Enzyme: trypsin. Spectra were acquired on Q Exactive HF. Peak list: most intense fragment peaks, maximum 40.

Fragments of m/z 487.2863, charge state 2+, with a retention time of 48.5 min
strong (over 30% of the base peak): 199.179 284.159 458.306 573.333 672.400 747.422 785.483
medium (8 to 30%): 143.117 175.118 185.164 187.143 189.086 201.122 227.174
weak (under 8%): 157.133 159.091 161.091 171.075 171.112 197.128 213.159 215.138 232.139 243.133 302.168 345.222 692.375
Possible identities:
1. STIVDIIGR (0.99)
Mass error: -2.4 ppm | Matched intensity: 85% | Bond coverage: 7 of 8 | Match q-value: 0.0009 | Precursor neutral mass: 972.558 Da
Assignments: 175.118: y(1)+, 232.139: y(2)+, 345.222: y(3)+, 458.306: y(4)+, 573.333: y(5)+, 672.400: y(6)+, 785.483: y(7)+, 189.086: b(2)+, 302.168: b(3)+, 171.075: b(2)-H2O+, 284.159: b(3)-H2O+, 161.091: a(2)+, 143.117: int(IG-CO), 171.112: int(IG), 185.164: int(IV-CO), 187.143: int(TI-CO), 197.128: int(TI-H2O), 199.179: int(II-CO), 213.159: int(IV), 215.138: int(TI), 227.174: int(II)